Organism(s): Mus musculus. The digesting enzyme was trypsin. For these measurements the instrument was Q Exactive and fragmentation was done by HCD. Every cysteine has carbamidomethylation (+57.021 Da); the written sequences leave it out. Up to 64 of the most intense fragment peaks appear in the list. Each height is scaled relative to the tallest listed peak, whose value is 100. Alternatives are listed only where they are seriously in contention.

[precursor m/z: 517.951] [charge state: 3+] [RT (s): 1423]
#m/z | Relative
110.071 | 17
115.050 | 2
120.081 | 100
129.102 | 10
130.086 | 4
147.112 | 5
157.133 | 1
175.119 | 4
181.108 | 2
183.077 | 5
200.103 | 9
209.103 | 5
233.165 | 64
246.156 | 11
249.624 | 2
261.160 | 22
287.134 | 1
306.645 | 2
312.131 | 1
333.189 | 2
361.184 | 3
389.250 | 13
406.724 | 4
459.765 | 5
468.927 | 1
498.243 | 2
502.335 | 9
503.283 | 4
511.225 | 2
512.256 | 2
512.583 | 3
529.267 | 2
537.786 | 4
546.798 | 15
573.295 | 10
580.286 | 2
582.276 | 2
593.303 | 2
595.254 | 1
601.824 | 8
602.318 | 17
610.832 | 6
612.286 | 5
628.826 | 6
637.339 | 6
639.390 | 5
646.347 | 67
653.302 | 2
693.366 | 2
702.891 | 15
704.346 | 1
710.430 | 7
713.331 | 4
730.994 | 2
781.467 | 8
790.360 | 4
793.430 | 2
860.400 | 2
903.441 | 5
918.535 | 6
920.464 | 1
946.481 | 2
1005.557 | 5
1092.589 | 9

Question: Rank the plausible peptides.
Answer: {"FLAQSSHAAHLK[GG]K": "very strong"}

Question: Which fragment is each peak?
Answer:
mz,ion
110.071,H immonium
120.081,F immonium
129.102,y1-H2O
130.086,y1-NH3
147.112,y1
181.108,internal HA-CO
200.103,internal AQ
209.103,internal HA
233.165,a2
261.160,b2
287.134,internal AQS
312.131,internal SSH
389.250,y2
459.765,y7++
468.927,y12+++
502.335,y3
503.283,y8++
546.798,y9++
573.295,b11-H2O++
601.824,y10-H2O++
602.318,y10-NH3++
610.832,y10++
637.339,y11-H2O++
639.390,y4
646.347,y11++
702.891,y12++
710.430,y5
781.467,y6
1005.557,y8
1092.589,y9